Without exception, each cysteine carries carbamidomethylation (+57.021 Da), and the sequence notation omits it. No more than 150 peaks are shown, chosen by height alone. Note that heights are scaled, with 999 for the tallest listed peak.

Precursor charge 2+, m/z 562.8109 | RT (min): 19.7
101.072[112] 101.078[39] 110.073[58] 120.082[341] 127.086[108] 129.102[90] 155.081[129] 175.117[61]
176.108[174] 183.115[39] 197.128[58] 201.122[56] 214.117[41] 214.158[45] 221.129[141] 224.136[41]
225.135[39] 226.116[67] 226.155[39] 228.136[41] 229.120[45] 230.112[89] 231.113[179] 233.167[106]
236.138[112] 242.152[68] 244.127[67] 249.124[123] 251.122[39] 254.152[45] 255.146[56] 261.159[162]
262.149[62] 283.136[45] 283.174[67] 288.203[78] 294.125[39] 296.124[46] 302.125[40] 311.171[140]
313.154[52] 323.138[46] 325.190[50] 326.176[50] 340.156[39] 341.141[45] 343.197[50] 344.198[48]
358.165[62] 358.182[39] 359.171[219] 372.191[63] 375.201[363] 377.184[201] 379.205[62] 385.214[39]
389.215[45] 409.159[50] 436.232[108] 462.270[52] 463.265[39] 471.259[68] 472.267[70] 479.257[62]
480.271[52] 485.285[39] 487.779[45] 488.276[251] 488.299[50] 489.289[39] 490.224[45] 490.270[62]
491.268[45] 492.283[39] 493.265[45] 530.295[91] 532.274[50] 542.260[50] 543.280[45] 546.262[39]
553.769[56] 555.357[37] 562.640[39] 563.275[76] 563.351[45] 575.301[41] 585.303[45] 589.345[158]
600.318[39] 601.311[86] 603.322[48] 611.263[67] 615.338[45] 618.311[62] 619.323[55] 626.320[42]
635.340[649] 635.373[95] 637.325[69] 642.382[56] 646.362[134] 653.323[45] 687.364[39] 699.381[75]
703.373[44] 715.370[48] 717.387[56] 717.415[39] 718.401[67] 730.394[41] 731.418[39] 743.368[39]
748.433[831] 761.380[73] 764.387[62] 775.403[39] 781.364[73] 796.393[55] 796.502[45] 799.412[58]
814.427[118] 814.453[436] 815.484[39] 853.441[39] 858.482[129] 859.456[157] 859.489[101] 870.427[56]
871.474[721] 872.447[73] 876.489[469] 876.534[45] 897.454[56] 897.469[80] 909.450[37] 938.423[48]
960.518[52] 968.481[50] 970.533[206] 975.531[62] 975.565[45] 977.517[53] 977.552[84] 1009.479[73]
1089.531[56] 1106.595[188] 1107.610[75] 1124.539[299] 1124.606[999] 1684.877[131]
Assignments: 261.159: y2 +NK | 375.201: y3 +N | 488.276: y4 +I | 635.340: y5 +F | 748.433: y6 +I | 876.489: y7 +Q | 977.552: y8 +T | 249.124: b2 +FT | 377.184: b3 +Q | 490.270: b4 +I | 637.325: b5 +F | 129.102: y1-H2O | 244.127: y2-NH3 | 358.165: y3-NH3 | 471.259: y4-NH3 | 731.418: y6-NH3 | 859.456: y7-NH3 | 960.518: y8-NH3 | 480.271: y8-H2O^2 | 231.113: b2-H2O | 359.171: b3-H2O | 619.323: b5-H2O | 221.129: a2 | 462.270: a4 | 1124.606: p | 325.190: int TQI-H2O | 343.197: int TQI | 101.072: immonium Q | 120.082: immonium F
Best hit: FTQIFINNK
Conf.: 0.90
Formula: C53H81N13O14
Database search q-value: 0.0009
Protein: Aldehyde dehydrogenase X mitochondrial (TcWFU_004522, A0ABR4Q1Q3)
Location: 8-16
Stretches of unproven order: N8-K9

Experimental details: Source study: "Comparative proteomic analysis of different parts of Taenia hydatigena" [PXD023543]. Sampled organism(s): Taenia hydatigena. The study compares the proteomes of two parts of the larval cyst (Cysticercus tenuicollis) of the canine tapeworm Taenia hydatigena: the scolex (CS) and the cyst without the scolex (CWS). The cysts were collected from the mesentery of slaughtered sheep and profiled by label-free LC-MS/MS, with selected proteins validated by Western blotting. Proteins were digested with trypsin. Measured on TripleTOF 5600.